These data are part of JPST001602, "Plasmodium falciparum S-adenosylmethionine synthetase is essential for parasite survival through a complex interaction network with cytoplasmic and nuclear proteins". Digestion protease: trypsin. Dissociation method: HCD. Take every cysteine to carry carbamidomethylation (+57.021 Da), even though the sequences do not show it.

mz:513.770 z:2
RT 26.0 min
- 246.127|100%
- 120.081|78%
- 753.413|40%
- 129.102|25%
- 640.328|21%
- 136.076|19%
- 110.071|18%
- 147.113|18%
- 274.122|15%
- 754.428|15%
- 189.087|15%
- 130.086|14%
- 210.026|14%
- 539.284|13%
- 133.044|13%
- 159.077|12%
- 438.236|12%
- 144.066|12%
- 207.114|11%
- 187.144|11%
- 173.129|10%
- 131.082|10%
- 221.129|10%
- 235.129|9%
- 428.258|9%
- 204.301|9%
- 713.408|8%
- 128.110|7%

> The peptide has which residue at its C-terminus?
The residue is lysine (K).

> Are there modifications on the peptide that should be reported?
The answer is no.

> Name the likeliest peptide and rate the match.
CILTTGFSK
Match probability: 0.99

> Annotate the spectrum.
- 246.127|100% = a2
- 120.081|78% = Imm-F
- 753.413|40% = y7
- 129.102|25% = y1-H2O
- 640.328|21% = y6
- 136.076|19% = ?
- 110.071|18% = ?
- 147.113|18% = y1
- 274.122|15% = b2
- 754.428|15% = ?
- 189.087|15% = ?
- 130.086|14% = y1-NH3
- 210.026|14% = ?
- 539.284|13% = y5
- 133.044|13% = a1
- 159.077|12% = int TG
- 438.236|12% = y4
- 144.066|12% = ?
- 207.114|11% = ?
- 187.144|11% = ?
- 173.129|10% = ?
- 131.082|10% = int TG-CO
- 221.129|10% = ?
- 235.129|9% = ?
- 428.258|9% = ?
- 204.301|9% = ?
- 713.408|8% = ?
- 128.110|7% = ?

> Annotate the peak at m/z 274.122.
m/z 274.122 corresponds to b2, i.e. the first 2 residues (CI), charge 1+.

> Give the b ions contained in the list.
b2.

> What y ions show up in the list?
y1, y4, y5, y6 and y7.

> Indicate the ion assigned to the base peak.
Identity of m/z 246.127: a2 - the first 2 residues (CI), charge 1+, minus CO.